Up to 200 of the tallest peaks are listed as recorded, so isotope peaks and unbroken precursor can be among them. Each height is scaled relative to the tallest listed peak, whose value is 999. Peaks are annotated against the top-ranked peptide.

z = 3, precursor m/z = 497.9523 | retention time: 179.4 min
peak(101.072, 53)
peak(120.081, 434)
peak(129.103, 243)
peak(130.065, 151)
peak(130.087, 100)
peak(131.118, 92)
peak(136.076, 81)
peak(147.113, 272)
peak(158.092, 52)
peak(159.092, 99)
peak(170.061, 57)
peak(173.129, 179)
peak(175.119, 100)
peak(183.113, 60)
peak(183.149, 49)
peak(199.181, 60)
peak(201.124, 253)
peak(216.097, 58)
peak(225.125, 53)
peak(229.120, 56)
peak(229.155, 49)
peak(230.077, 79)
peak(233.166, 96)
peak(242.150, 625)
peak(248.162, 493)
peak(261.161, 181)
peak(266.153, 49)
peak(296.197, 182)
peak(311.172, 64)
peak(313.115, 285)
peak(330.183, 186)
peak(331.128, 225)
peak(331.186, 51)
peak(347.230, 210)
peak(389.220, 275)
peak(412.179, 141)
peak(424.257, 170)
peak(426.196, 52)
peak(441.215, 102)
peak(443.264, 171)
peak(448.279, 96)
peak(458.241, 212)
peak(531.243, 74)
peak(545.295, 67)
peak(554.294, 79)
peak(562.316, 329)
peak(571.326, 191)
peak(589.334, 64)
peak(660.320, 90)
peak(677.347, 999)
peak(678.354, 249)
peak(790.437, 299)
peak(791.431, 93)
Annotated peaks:
- 147.11: y1
- 248.16: y2
- 347.23: y3
- 448.28: y4
- 562.32: y5
- 677.35: y6
- 790.44: y7
- 242.15: b2
- 389.22: b3
- 589.33: b5
- 129.10: y1-H2O
- 130.09: y1-NH3
- 545.30: y5-NH3
- 660.32: y6-NH3
- 443.26: y8-H2O++
- 225.13: b2-NH3
- 571.33: b5-H2O
- 173.13: int. LS-CO
- 183.11: int. LS-H2O
- 201.12: int. LS
- 216.10: int. NT
- 229.12: int. LD
- 230.08: int. DN
- 233.17: int. FL-CO
- 261.16: int. FL
- 313.12: int. DNT-H2O
- 331.13: int. DNT
- 101.07: immonium Q
- 120.08: immonium F
- 678.35: y6 13C
Putative peptide: LQFLSLLDNTVTK
Estimated probability: 99%
Modifications: none; Elemental formula: C68H114N16O21; Monoisotopic mass: 1490.8344 Da; Matched intensity: 75%; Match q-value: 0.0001; Order taken from the database: L1-Q2, L4-S5

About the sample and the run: Peptides were generated by digestion with trypsin. Spectrometer: Q Exactive.